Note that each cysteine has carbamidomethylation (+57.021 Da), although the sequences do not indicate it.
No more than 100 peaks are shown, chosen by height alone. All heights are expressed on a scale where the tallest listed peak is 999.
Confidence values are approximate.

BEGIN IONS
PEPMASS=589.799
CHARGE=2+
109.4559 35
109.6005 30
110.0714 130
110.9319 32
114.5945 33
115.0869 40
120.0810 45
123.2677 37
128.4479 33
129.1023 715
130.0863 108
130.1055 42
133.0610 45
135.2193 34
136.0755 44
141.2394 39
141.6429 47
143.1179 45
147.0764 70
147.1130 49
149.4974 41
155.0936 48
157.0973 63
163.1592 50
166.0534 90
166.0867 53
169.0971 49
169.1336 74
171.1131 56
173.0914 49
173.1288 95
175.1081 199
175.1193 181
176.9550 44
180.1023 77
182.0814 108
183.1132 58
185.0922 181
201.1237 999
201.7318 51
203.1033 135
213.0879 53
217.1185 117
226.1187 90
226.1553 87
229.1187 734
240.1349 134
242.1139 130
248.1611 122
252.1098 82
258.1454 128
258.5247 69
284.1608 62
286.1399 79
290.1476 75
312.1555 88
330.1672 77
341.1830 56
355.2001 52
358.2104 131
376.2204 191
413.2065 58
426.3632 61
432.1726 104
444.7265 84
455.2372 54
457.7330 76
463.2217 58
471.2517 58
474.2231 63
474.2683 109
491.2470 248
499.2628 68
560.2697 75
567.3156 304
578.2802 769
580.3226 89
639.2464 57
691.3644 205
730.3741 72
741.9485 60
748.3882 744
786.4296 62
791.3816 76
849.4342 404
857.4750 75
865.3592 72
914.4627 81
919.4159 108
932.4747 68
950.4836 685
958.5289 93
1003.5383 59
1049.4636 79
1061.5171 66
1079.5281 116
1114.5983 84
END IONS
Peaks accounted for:
147.11: y1 +K
248.16: y2 +T
376.22: y3 +Q
491.25: y4 +D
578.28: y5 +S
691.36: y6 +I
748.39: y7 +G
849.43: y8 +T
950.48: y9 +T
1079.53: y10 +E
229.12: b2 +VE
330.17: b3 +T
129.10: y1-H2O
130.09: y1-NH3
358.21: y3-H2O
474.22: y4-NH3
560.27: y5-H2O
730.37: y7-H2O
932.47: y9-H2O
1061.52: y10-H2O
312.16: b3-H2O
413.21: b4-H2O
201.12: a2
143.12: int(GI-CO)
171.11: int(GI)
175.11: int(TT-CO)
185.09: int(TT-H2O)
203.10: int(TT)
240.13: int(GIS-H2O)
258.15: int(GIS)
432.17: int(SDQT)
130.11: y1-H2O isotope
Rank 1: VETTGISDQTK 99%
Observed mass: 1177.583 Da; Cleavage: one end was not made by the enzyme; Residues the ladder does not order: none

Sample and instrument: The specimen is from Caenorhabditis elegans. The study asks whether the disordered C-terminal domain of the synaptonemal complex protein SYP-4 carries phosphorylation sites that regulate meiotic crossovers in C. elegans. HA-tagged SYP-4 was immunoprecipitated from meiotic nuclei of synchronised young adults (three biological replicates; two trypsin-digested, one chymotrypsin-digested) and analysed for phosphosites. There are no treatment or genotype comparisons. Meiotic nuclei isolated from young adults; anti-HA immunoprecipitation of SYP-4::HA, SDS-PAGE, in-gel trypsin or chymotrypsin digestion; nanoLC C18 (HSS T3) coupled to Orbitrap Fusion Lumos, positive mode, data-dependent MS/MS; Mascot search with phospho (STY). Experimental condition: strain: syp-4::ha(ie29); gfp::cosa-1(meIs8); genotype: HA-tagged SYP-4, GFP-tagged COSA-1; material: meiotic nuclei from germline; time: young adult (48 hours after L1); medium: peptone-enriched nematode growth medium with E. coli OP50; treatment: bait: anti-HA antibody (SYP-4::HA); extract: anti-HA immunoprecipitation, in-gel digestion. Enzymatic digestion was performed using chymotrypsin.